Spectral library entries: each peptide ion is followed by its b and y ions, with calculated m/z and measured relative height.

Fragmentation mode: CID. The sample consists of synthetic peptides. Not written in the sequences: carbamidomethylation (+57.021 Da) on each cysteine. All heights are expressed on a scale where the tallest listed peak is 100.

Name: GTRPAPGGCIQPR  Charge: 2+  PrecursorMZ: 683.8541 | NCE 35
- 272.172 / 8 "y2"
- 290.664 / 4 "b6^2"
- 315.178 / 20 "b3"
- 400.230 / 3 "y3"
- 412.230 / 2 "b4"
- 427.701 / 3 "b9^2"
- 442.724 / 11 "y8^2"
- 478.243 / 2 "y9^2"
- 483.267 / 7 "b5"
- 484.243 / 2 "b10^2"
- 513.314 / 3 "y4"
- 526.769 / 5 "y10^2"
- 548.272 / 2 "b11^2"
- 580.320 / 5 "b6"
- 596.798 / 10 "b12^2"
- 604.819 / 4 "y11^2"
- 637.342 / 4 "b7"
- 655.343 / 7 "y12^2"
- 673.345 / 4 "y5"
- 694.363 / 3 "b8"
- 730.366 / 3 "y6"
- 787.388 / 4 "y7"
- 854.394 / 6 "b9"
- 884.441 / 39 "y8"
- 955.478 / 6 "y9"
- 967.478 / 9 "b10"
- 1052.531 / 100 "y10"
- 1095.536 / 27 "b11"
- 1192.589 / 4 "b12"

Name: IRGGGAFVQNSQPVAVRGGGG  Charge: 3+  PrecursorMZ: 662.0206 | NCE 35
- 330.185 / 1 "b7^2"
- 379.719 / 1 "b8^2"
- 385.219 / 31 "y9^2"
- 403.205 / 13 "y5"
- 441.257 / 2 "b5"
- 443.748 / 3 "b9^2"
- 449.249 / 2 "y10^2"
- 492.765 / 3 "y11^2"
- 500.770 / 7 "b10^2"
- 502.273 / 9 "y6"
- 512.294 / 2 "b6"
- 544.286 / 13 "b11^2"
- 549.786 / 3 "y12^2"
- 573.310 / 17 "y7"
- 608.315 / 81 "b12^2"
- 613.815 / 4 "y13^2"
- 672.379 / 4 "y8"
- 706.376 / 10 "b14^2"
- 741.894 / 9 "b15^2"
- 758.431 / 8 "b8"
- 769.432 / 100 "y9"
- 772.402 / 1 "y16^2"
- 791.428 / 14 "b16^2"
- 869.479 / 9 "b17^2"
- 886.489 / 6 "b9"
- 897.490 / 7 "y10"
- 897.990 / 4 "b18^2"
- 926.500 / 1 "b19^2"
- 984.522 / 4 "y11"
- 1000.532 / 3 "b10"
- 1087.564 / 3 "b11"
- 1098.565 / 3 "y12"
- 1215.623 / 11 "b12"

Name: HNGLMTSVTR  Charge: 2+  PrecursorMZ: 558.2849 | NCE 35
- 175.119 / 6 "y1"
- 252.109 / 37 "b2"
- 276.167 / 2 "y2"
- 309.131 / 4 "b3"
- 371.171 / 4 "b7^2"
- 375.235 / 6 "y3"
- 422.215 / 12 "b4"
- 462.267 / 10 "y4"
- 489.755 / 2 "y9^2"
- 553.255 / 6 "b5"
- 563.315 / 8 "y5"
- 654.303 / 2 "b6"
- 694.355 / 41 "y6"
- 807.439 / 14 "y7"
- 840.403 / 2 "b8"
- 864.461 / 100 "y8"
- 941.451 / 4 "b9"
- 978.504 / 78 "y9"

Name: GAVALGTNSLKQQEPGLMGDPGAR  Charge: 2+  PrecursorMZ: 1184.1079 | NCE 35
- 400.230 / 100 "y4"
- 570.822 / 2 "b12^2"
- 572.279 / 5 "y6"
- 684.367 / 1 "b8"
- 703.319 / 6 "y7"
- 742.370 / 1 "y14^2"
- 771.400 / 3 "b9"
- 798.912 / 1 "y15^2"
- 816.403 / 3 "y8"
- 842.428 / 6 "y16^2"
- 873.425 / 3 "y9"
- 884.484 / 5 "b10"
- 899.449 / 3 "y17^2"
- 926.983 / 1 "b19^2"
- 949.973 / 4 "y18^2"
- 970.477 / 71 "y10"
- 978.484 / 5 "y19^2"
- 984.496 / 4 "b20^2"
- 1012.579 / 5 "b11"
- 1035.026 / 5 "y20^2"
- 1070.544 / 17 "y21^2"
- 1097.052 / 1 "b23^2"
- 1099.520 / 17 "y11"
- 1120.079 / 11 "y22^2"
- 1140.637 / 17 "b12"
- 1155.597 / 5 "y23^2"
- 1227.579 / 8 "y12"
- 1268.696 / 12 "b13"
- 1355.637 / 15 "y13"
- 1397.738 / 37 "b14"
- 1483.732 / 13 "y14"
- 1494.791 / 1 "b15"
- 1551.812 / 2 "b16"
- 1596.816 / 5 "y15"
- 1664.897 / 6 "b17"
- 1683.848 / 4 "y16"
- 1795.937 / 6 "b18"
- 1797.891 / 4 "y17"
- 1955.960 / 4 "y19"
- 1967.985 / 91 "b20"

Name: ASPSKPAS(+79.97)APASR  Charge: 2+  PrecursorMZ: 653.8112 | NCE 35
- 343.161 / 6 "b4"
- 370.160 / 2 "y7^2"
- 430.241 / 29 "y4"
- 471.256 / 6 "b5"
- 482.734 / 7 "y9^2"
- 487.721 / 2 "b10^2"
- 501.278 / 32 "y5"
- 523.239 / 2 "b11^2"
- 526.250 / 89 "y10^2"
- 566.755 / 3 "b12^2"
- 568.309 / 5 "b6"
- 574.777 / 100 "y11^2"
- 618.293 / 14 "y12^2"
- 639.346 / 9 "b7"
- 668.276 / 2 "y6"
- 739.313 / 29 "y7"
- 806.344 / 2 "b8"
- 836.366 / 57 "y8"
- 877.382 / 3 "b9"
- 964.461 / 3 "y9"
- 1051.493 / 4 "y10"
- 1132.503 / 2 "b12"

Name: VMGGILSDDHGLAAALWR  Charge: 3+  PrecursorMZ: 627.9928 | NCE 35
- 231.116 / 4 "b2"
- 458.243 / 5 "b5"
- 474.282 / 1 "y3"
- 497.783 / 1 "y9^2"
- 545.319 / 2 "y4"
- 555.296 / 3 "y10^2"
- 571.327 / 4 "b6"
- 598.292 / 3 "b12^2"
- 612.810 / 4 "y11^2"
- 616.357 / 4 "y5"
- 656.326 / 7 "y12^2"
- 658.359 / 3 "b7"
- 687.394 / 2 "y6"
- 704.848 / 2 "b15^2"
- 712.868 / 30 "y13^2"
- 769.410 / 5 "y14^2"
- 797.920 / 5 "y15^2"
- 826.431 / 100 "y16^2"
- 891.951 / 9 "y17^2"

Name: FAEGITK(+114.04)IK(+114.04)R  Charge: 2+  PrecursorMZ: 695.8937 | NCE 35
- 219.113 / 8 "b2"
- 348.155 / 9 "b3"
- 405.177 / 19 "b4"
- 417.257 / 99 "y2"
- 431.227 / 1 "b7^2"
- 437.267 / 9 "y5^2"
- 493.809 / 4 "y6^2"
- 518.261 / 13 "b5"
- 522.320 / 33 "y7^2"
- 530.341 / 83 "y3"
- 586.841 / 37 "y8^2"
- 608.838 / 4 "b9^2"
- 619.309 / 12 "b6"
- 622.359 / 18 "y9^2"
- 772.479 / 33 "y4"
- 861.446 / 23 "b7"
- 873.526 / 100 "y5"
- 974.531 / 22 "b8"
- 986.611 / 10 "y6"
- 1043.632 / 32 "y7"
- 1172.675 / 7 "y8"
- 1216.668 / 42 "b9"
- 1243.712 / 3 "y9"

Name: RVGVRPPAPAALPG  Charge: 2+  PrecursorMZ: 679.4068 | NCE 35
- 286.176 / 2 "y3"
- 313.198 / 2 "b3"
- 381.740 / 1 "b7^2"
- 412.267 / 3 "b4"
- 417.259 / 5 "b8^2"
- 465.785 / 2 "b9^2"
- 473.777 / 1 "y10^2"
- 501.304 / 11 "b10^2"
- 523.311 / 25 "y11^2"
- 525.303 / 5 "y6"
- 536.822 / 52 "b11^2"
- 551.822 / 9 "y12^2"
- 568.368 / 25 "b5"
- 593.364 / 100 "b12^2"
- 596.340 / 2 "y7"
- 601.356 / 1 "y13^2"
- 641.891 / 25 "b13^2"
- 665.421 / 2 "b6"
- 762.473 / 1 "b7"
- 790.446 / 39 "y9"
- 833.510 / 3 "b8"
- 930.563 / 2 "b9"
- 946.547 / 3 "y10"
- 1001.600 / 3 "b10"
- 1045.615 / 2 "y11"
- 1072.637 / 3 "b11"
- 1102.637 / 10 "y12"
- 1185.721 / 6 "b12"
- 1201.705 / 23 "y13"